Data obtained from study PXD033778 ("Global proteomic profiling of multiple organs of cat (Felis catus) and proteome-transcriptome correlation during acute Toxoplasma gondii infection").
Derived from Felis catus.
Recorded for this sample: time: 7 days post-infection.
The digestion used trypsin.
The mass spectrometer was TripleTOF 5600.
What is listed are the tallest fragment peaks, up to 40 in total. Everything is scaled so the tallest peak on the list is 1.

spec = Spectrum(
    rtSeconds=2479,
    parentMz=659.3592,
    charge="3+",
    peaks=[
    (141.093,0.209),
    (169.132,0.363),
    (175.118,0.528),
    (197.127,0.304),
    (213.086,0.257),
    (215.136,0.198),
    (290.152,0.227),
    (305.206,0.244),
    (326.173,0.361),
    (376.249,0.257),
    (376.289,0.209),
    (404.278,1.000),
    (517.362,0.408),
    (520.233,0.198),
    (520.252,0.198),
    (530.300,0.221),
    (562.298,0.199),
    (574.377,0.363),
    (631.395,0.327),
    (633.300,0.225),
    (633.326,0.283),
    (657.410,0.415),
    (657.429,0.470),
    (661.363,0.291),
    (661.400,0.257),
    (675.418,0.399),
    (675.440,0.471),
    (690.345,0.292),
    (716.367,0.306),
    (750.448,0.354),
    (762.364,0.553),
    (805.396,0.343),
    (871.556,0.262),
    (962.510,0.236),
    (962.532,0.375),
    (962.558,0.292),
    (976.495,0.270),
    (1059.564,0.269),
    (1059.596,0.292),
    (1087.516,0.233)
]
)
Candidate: [iTRAQ8plex]-VLGTPVETIELTEDR
Chance of being right: 99%
Elemental formula: C79[13C]7H146N21[15N]O30
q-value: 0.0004
From protein: Dihydroorotase (CAD, A0ABI7X9Q7)
Residues: 501-515
Species: Felis catus
Peak annotations:
int PV-28	169.132
y1	175.118
int PV	197.127
a1	376.289
b1	404.278
b2	517.362
y4	520.233
b3	574.377
y5	633.326
b4-18	657.429
b4	675.440
y6	762.364
b6	871.556
y8	976.495
y9-18	1087.516